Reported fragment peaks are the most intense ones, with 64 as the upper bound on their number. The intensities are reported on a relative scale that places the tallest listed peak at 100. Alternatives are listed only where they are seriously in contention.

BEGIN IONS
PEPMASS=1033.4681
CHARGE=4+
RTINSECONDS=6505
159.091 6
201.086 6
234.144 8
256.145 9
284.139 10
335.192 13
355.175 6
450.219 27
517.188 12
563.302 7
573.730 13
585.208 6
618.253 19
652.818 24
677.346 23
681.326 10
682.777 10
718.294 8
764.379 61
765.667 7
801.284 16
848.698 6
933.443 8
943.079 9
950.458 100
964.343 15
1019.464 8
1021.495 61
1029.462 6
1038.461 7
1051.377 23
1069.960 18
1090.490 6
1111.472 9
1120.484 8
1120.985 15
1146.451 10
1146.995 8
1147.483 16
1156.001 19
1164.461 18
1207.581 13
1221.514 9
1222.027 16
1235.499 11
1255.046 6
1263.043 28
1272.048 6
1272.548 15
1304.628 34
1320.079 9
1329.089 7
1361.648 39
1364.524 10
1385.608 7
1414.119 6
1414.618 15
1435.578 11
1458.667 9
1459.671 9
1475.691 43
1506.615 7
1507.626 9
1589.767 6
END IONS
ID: HM(+15.99)NADTDYSIAEAAFNK(+57.02)GETAMTINGPWAWSNIDTSK [50%]; else HM(+15.99)NADTDYSIAEAAFNKGE(+57.02)TAMTINGPWAWSNIDTSK [20%]
Same sequence; the site is what is uncertain.
Assignments for the leading candidate: 159.091 (immonium W), 201.086 (int(AE)), 234.144 (y2), 256.145 (int(PW-CO)), 284.139 (int(PW)), 335.192 (y3), 355.175 (int(PWA)), 450.219 (y4), 517.188 (b9-H2O 2+), 563.302 (y5), 573.730 (b10-H2O 2+), 585.208 (b5), 618.253 (b11 2+), 652.818 (y11 2+), 677.346 (y6), 681.326 (y12 2+), 682.777 (b12 2+), 718.294 (b13 2+), 764.379 (y7), 801.284 (b7), 943.079 (b26 3+), 950.458 (y8), 964.343 (b8), 1021.495 (y9), 1051.377 (b9), 1069.960 (b19 2+), 1111.472 (b20-H2O 2+), 1120.484 (b20 2+), 1120.985 (b20 2+ isotope), 1146.451 (b10-H2O), 1146.995 (b21-H2O 2+), 1147.483 (b21-NH3 2+), 1156.001 (b21 2+), 1164.461 (b10), 1207.581 (y10), 1221.514 (b22 2+), 1222.027 (b22 2+ isotope), 1235.499 (b11), 1263.043 (b23-H2O 2+), 1272.048 (b23 2+), 1272.548 (b23 2+ isotope), 1304.628 (y11), 1320.079 (b24-NH3 2+), 1361.648 (y12), 1385.608 (b25 2+), 1414.119 (b26 2+), 1414.618 (b26 2+ isotope), 1435.578 (b13), 1458.667 (y13-NH3), 1459.671 (y13-NH3 isotope), 1475.691 (y13), 1506.615 (b14), 1507.626 (b14 isotope)

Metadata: The origin of the sample is Homo sapiens. The sample: material: recombinant DNMT3A1 (1-427) in complex with H3Kc36me2 nucleosomes; treatment: EDC/sulfo-NHS cross-linking; extract: gel bands above DNMT3A1 1-427, tryptic digest. For digestion, trypsin was used. What were the spectra measured on? Orbitrap Fusion Lumos.